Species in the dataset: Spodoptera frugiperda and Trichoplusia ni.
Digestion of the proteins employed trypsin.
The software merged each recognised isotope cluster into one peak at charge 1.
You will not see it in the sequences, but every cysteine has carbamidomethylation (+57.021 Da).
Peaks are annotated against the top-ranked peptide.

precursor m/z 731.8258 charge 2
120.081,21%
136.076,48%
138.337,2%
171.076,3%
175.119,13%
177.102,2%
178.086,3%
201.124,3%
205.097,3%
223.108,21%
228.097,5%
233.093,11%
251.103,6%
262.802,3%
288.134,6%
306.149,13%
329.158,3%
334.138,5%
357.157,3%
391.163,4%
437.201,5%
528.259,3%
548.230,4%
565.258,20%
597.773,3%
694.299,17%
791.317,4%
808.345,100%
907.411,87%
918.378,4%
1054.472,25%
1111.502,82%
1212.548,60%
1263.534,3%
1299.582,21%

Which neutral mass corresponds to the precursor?
Multiplying (m/z − 1.00728) by 2 gives a neutral mass of 1461.637 Da.

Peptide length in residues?
The peptide is 12 residues long.

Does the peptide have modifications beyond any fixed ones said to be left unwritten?
None.

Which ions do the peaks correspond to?
120.081 [F immonium] | 136.076 [Y immonium] | 175.119 [y1] | 177.102 [internal GF-28] | 205.097 [internal GF] | 223.108 [a2] | 233.093 [b2-18] | 251.103 [b2] | 334.138 [b3-18] | 391.163 [b4-18] | 437.201 [y3] | 548.230 [y4-17] | 565.258 [y4] | 597.773 [y10-18(2+)] | 694.299 [y5] | 791.317 [y6-17] | 808.345 [y6] | 907.411 [y7] | 1054.472 [y8] | 1111.502 [y9] | 1212.548 [y10] | 1299.582 [y11]

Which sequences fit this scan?
YSTGFVNEQMMR, probability 99%

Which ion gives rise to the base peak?
For m/z 808.345, the assignment is y6: the last 6 residues (NEQMMR), charge 1+.

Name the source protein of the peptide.
NADH-cytochrome b5 reductase (LOC113508463, A0A7E5X2B7, Trichoplusia ni), residues 268 to 279.

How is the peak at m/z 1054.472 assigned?
The annotation at m/z 1054.472 is y8, which stands for the last 8 residues (FVNEQMMR), charge 1+.

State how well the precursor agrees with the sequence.
Theory gives m/z 731.8263; the error is then -0.7 ppm.